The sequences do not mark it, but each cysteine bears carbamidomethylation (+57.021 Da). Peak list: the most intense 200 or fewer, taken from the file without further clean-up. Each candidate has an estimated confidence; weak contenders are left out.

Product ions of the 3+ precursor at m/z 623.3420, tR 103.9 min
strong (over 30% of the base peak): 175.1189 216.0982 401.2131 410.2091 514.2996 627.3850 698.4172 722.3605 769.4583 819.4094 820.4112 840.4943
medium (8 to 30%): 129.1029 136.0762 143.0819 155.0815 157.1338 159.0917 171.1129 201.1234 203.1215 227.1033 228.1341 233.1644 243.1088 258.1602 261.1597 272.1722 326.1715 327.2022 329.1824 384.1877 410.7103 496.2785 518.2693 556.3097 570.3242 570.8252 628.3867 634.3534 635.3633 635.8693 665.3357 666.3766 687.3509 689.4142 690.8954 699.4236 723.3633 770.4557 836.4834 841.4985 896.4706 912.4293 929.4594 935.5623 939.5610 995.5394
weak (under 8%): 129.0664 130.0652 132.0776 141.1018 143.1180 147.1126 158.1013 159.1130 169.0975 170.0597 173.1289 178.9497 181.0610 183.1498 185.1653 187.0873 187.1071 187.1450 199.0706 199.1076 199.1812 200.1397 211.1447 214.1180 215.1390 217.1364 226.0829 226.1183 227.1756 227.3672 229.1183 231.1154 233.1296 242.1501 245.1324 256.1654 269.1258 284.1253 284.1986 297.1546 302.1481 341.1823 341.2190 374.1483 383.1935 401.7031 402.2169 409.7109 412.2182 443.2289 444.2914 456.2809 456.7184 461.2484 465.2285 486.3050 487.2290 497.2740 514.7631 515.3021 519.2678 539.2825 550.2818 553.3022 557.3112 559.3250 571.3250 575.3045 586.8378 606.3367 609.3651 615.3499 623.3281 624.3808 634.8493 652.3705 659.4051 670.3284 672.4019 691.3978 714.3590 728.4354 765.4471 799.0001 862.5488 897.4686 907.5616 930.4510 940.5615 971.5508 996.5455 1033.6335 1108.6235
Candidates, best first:
- SQLNLMNQVAAAILPER, 99%
Monoisotopic mass: 1866.9986 Da
Precursor error: +3.0 ppm
Share of listed intensity explained: 45%
Bond coverage: 13 of 16
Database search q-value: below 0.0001
Protein: DNA-binding protein (MXAN_6998, Q1CWW2)
Protein's organism: Myxococcus xanthus
Observed mass: 1867.004 Da
Residues the ladder does not order: S1-Q2, N7-Q8, P15-E16
Matched peaks: [(143.0819, "int. AA"), (175.1189, "y(1)"), (183.1498, "int. LP-CO"), (199.0706, "b(2)-NH3"), (199.1076, "int. PE-CO"), (199.1812, "int. IL-CO"), (200.1397, "int. LN-CO"), (211.1447, "int. LP"), (214.1180, "int. AAA"), (216.0982, "b(2)"), (217.1364, "int. LM-CO"), (227.1033, "int. PE"), (227.1756, "int. IL"), (228.1341, "int. LN"), (242.1501, "int. QL"), (243.1088, "int. NQ"), (245.1324, "int. LM"), (256.1654, "int. AAI"), (327.2022, "int. AAAI"), (329.1824, "b(3)"), (341.2190, "int. LNL"), (374.1483, "int. MNQ"), (384.1877, "y(3)-NH3"), (401.2131, "y(3)"), (402.2169, "y(3) M+1"), (443.2289, "b(4)"), (497.2740, "y(4)-NH3"), (514.2996, "y(4)"), (515.3021, "y(4) M+1"), (539.2825, "b(5)-NH3"), (556.3097, "b(5)"), (557.3112, "b(5) M+1"), (627.3850, "y(5)"), (628.3867, "y(5) M+1"), (670.3284, "b(6)-NH3"), (687.3509, "b(6)"), (698.4172, "y(6)"), (699.4236, "y(6) M+1"), (769.4583, "y(7)"), (770.4557, "y(7) M+1"), (840.4943, "y(8)"), (841.4985, "y(8) M+1"), (912.4293, "b(8)-NH3"), (929.4594, "b(8)"), (939.5610, "y(9)"), (940.5615, "y(9) M+1")]
Likely interfering peptide: LGLPEVGLGVIPGFGGTQR/3 at m/z 623.02, with b(2) 171.1129, b(3) 284.1986, y(4) 461.2484, y(5) 518.2693, b(6) 609.3651, y(6) 665.3357, y(7) 722.3605, y(8) 819.4094, b(9) 836.4834, b(10) 935.5623

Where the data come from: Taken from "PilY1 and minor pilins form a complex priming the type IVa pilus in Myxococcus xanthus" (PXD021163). Sample organism: Myxococcus xanthus DK 1622. Sample details: strain: DK1622 derivative. Enzyme used for proteolysis: trypsin. Instrument: Q Exactive.